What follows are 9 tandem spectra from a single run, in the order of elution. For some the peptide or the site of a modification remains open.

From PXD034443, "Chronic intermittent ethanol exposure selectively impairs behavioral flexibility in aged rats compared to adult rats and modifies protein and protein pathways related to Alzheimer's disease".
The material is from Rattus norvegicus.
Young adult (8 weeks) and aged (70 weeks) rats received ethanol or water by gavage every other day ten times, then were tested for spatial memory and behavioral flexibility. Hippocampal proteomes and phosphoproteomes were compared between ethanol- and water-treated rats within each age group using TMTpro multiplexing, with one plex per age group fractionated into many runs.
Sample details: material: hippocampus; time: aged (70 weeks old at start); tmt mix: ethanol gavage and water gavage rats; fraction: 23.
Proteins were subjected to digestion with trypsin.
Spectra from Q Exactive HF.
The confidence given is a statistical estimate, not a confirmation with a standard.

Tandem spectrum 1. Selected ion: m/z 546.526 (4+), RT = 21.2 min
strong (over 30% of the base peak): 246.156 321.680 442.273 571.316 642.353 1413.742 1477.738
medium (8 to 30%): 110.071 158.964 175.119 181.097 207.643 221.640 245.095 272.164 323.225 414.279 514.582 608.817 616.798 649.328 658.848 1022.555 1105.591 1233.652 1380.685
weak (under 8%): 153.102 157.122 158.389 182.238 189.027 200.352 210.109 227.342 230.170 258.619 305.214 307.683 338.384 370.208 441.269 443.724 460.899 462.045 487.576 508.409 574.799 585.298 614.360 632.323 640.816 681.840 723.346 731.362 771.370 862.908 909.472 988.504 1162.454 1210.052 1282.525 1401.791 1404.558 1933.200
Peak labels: -
Proposed peptide: no reliable match

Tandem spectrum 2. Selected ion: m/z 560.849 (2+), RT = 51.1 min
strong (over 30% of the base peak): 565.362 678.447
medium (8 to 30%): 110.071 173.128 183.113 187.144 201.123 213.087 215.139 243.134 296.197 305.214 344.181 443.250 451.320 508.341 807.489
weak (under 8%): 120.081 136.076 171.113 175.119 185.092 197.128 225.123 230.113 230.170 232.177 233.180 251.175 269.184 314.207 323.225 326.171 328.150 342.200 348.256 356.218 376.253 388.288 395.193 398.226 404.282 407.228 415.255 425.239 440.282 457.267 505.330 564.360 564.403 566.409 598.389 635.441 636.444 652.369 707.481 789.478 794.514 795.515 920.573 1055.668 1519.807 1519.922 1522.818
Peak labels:
ion	m/z
a2+	215.139
b2-H2O+	225.123
b2+	243.134
internal LLS-H2O	296.197
whole tag	305.214
internal LLS	314.207
b3+	356.218
a4+	415.255
b4-H2O+	425.239
b4+	443.250
y1+	451.320
b6-H2O+	652.369
y3+	678.447
Proposed peptide: [Acetyl]-SLLSVQK[TMTpro] (0.30)

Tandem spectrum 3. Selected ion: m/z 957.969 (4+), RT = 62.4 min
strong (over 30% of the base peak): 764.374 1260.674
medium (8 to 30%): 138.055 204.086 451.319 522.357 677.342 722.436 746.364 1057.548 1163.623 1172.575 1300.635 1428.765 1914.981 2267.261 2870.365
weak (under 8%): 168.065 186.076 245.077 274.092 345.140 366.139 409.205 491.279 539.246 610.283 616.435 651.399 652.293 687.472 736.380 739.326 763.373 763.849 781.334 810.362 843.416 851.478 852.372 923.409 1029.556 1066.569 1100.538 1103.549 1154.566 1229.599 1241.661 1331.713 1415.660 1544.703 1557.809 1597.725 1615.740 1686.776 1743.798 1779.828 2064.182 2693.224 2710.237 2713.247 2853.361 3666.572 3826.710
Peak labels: -
Proposed peptide: no reliable match

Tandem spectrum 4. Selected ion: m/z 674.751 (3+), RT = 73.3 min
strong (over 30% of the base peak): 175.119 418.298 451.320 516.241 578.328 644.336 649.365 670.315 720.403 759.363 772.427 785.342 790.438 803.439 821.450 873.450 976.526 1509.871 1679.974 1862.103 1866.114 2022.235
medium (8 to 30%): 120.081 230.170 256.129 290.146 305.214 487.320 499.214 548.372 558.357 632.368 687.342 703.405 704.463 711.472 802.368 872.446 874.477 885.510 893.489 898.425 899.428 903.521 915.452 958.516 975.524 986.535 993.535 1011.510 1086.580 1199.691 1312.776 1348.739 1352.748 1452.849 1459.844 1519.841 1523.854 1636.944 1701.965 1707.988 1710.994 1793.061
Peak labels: -
Proposed peptide: no peptide assigned
Several fragments fit a peptide of similar m/z: [TMTpro]-VNNASLIGLGYTQSLRPGVK[TMTpro] (4+, m/z 674.65): y1+ 451.320, b3+ 632.368, b4+ 703.405, y4+ 704.463, b5+ 790.438, b6+ 903.521, y10+ 1452.849, y11+ 1509.871, y13+ 1679.974, y14+ 1793.061

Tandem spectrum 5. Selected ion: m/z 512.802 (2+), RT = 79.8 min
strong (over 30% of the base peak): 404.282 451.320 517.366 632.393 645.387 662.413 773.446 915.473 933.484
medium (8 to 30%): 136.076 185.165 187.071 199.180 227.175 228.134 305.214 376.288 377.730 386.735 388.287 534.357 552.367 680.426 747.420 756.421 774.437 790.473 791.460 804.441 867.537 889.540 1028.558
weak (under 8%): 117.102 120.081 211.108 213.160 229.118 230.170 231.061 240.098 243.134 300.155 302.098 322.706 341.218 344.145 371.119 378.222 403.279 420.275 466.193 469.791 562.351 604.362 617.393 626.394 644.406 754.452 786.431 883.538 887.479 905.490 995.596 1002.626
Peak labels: -
Proposed peptide: unknown

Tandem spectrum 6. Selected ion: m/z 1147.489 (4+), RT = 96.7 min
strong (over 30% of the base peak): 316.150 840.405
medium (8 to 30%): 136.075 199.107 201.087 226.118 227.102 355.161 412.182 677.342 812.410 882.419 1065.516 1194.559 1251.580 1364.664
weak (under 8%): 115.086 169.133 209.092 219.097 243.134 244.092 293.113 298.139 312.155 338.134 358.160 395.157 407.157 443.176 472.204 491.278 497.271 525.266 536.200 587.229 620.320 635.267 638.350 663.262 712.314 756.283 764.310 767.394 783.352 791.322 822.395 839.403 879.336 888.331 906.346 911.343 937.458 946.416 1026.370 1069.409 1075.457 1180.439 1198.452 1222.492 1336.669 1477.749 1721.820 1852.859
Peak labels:
ion	m/z
imm(Y)	136.075
internal EP-CO	199.107
y2-H2O+	201.087
internal EP-H2O	209.092
y2+	219.097
internal PQ	226.118
internal EP	227.102
internal LE	243.134
internal QD	244.092
internal YE	293.113
y3-H2O+	298.139
internal PVD	312.155
y3+	316.150
internal PQE	355.161
internal LED	358.160
internal YQD	407.157
internal PQEG	412.182
internal PSEE	443.176
internal PSSEA	472.204
b2+	491.278
internal PQEGI	525.266
internal QDYE	536.200
b3+	620.320
internal PSSEAY	635.267
internal PQEGIL	638.350
internal PSEEGY	663.262
b4+	677.342
a5+	812.410
b5-H2O+	822.395
b5+	840.405
b6+	937.458
b7+	1065.516
b8+	1194.559
b9+	1251.580
a10+	1336.669
b10+	1364.664
b11+	1477.749
b13+	1721.820
b14+	1852.859
Proposed peptide: [TMTpro]-GEEGYPQEGILEDMPVDPSSEAYEM[Oxidation]PSEEGYQDYEPEA (0.80) / [TMTpro]-GEEGYPQEGILEDM[Oxidation]PVDPSSEAYEMPSEEGYQDYEPEA (0.05)
Localization is not certain.
Protein's organism: Rattus norvegicus

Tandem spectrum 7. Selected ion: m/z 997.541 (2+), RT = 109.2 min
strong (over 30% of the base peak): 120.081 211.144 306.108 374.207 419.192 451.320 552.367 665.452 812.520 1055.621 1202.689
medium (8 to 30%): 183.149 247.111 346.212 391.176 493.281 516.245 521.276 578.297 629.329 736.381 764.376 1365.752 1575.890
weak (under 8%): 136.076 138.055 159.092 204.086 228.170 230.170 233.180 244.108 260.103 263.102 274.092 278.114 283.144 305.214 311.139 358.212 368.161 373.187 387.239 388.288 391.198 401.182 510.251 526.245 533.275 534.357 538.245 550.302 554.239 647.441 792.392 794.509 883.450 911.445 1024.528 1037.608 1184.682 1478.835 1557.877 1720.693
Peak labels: -
Proposed peptide: no peptide assigned

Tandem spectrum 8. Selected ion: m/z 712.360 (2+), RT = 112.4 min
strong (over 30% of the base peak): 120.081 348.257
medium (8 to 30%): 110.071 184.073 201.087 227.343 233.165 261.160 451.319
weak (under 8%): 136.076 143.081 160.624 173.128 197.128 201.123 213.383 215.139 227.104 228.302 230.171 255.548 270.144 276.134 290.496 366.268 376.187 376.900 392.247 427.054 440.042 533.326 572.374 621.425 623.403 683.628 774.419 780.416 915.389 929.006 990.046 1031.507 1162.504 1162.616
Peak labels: -
Proposed peptide: unidentified

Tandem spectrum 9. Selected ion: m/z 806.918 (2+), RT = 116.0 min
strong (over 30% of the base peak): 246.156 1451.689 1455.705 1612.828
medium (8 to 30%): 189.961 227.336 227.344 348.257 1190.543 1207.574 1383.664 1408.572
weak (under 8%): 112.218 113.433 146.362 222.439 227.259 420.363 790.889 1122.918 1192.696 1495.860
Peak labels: -
Proposed peptide: none found